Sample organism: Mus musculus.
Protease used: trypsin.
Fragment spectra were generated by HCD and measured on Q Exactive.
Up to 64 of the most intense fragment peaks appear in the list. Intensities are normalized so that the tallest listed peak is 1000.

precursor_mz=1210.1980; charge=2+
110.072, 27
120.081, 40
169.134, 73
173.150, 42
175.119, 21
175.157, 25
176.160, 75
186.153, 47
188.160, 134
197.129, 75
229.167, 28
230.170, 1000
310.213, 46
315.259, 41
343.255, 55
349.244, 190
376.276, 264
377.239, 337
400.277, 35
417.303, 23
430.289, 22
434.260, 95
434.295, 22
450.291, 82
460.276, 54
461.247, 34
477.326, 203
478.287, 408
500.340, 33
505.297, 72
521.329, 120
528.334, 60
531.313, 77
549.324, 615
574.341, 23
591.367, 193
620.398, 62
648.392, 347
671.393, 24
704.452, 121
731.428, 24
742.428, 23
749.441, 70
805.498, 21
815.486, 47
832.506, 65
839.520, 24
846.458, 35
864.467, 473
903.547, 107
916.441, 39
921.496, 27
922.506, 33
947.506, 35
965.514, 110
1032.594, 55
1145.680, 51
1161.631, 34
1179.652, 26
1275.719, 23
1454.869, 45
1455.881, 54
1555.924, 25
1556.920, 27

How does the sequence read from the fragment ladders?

The neutral mass is 2418.381 Da for the 2+ precursor at m/z 1210.1980.

y ions, from the C-terminus, starting at water plus a proton (19.018):
y1 376.276: +357.258 = K(+229.16)
y2 477.326: +101.050 = T
y3 591.367: +114.041 = N
y4 704.452: +113.085 = L/I
y5 832.506: +128.054 = Q
y6 903.547: +71.041 = A
y7 1032.594: +129.047 = tentatively E
y8 1145.680: +113.086 = L/I
y? 1454.869: +309.189 = a stretch of undetermined residues
y? 1555.924: +101.055 = T
Last y -> MH+ (whole peptide): 863.46 = a stretch of undetermined residues

From a start of one proton (1.007), the b ions read from the N-terminal end:
b1 377.239: +376.232 = F with the terminal +229.16
b2 478.287: +101.048 = T
b3 549.324: +71.037 = A
b4 648.392: +99.068 = V
b5 749.441: +101.049 = T
b6 864.467: +115.026 = D
b7 965.514: +101.047 = T
b9 1161.631: +196.117 = perhaps P + V (order unknown)

Joining the ladders at b 1161.631 and y 1145.680: 113.09 = L/I

What the steps support is [TMT6plex]-FTAVTDT<196.117>LL<129.047>AQLNTK[TMT6plex]; they leave the rest open. L = Leu or Ile.

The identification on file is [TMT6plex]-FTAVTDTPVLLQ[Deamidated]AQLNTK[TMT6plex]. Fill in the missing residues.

PV accounts for the 196.117 gap (calc. 196.121).
Q[Deamidated] accounts for the 129.047 gap (calc. 129.043).
The whole peptide comes to 2418.378 Da, against 2418.381 measured.

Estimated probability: 0.99
Ions assigned:
376.276	y1
477.326	y2
591.367	y3
704.452	y4
832.506	y5
903.547	y6
1032.594	y7
1145.680	y8
1454.869	y11
1555.924	y12
377.239	b1
478.287	b2
549.324	b3
648.392	b4
749.441	b5
864.467	b6
965.514	b7
1161.631	b9
574.341	y3-NH3
815.486	y5-NH3
460.276	b2-H2O
531.313	b3-H2O
731.428	b5-H2O
846.458	b6-H2O
947.506	b7-H2O
349.244	a1
450.291	a2
521.329	a3
620.398	a4
169.134	PV-CO internal
197.129	PV internal
310.213	PVL internal
120.081	imm F
230.170	tag ion
1455.881	y11 M+1
1556.920	y12 M+1